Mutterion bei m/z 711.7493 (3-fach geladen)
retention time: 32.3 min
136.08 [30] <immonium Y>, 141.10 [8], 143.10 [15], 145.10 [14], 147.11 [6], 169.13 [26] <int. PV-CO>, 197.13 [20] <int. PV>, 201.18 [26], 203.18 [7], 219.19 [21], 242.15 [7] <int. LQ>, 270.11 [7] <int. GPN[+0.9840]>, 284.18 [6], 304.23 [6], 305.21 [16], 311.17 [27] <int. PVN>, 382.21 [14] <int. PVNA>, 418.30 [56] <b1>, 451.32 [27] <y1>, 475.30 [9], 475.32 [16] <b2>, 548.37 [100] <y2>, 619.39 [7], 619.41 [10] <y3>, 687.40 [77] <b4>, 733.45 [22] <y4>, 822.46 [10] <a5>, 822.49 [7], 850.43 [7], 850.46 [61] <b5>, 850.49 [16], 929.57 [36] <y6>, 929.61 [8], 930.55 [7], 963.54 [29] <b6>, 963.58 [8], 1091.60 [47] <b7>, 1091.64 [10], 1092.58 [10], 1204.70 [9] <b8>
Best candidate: [+304.2054]-LGPN[+0.9840]YLQIPVNAPK[+304.2054] [80%] / [+304.2054]-LGPN[+0.9840]YLQLPVNAPK[+304.2054] [20%]

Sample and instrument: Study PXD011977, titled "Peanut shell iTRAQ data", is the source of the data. Taxonomy: Arachis hypogaea. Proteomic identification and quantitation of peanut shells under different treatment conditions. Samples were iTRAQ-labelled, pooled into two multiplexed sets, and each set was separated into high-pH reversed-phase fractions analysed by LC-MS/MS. Recorded for this sample: run type: fraction series; material: shell; extract: high-pH reversed-phase peptide fraction; itraq channels: mixed treatment conditions. The sample was digested using trypsin. Recorded on TripleTOF 5600.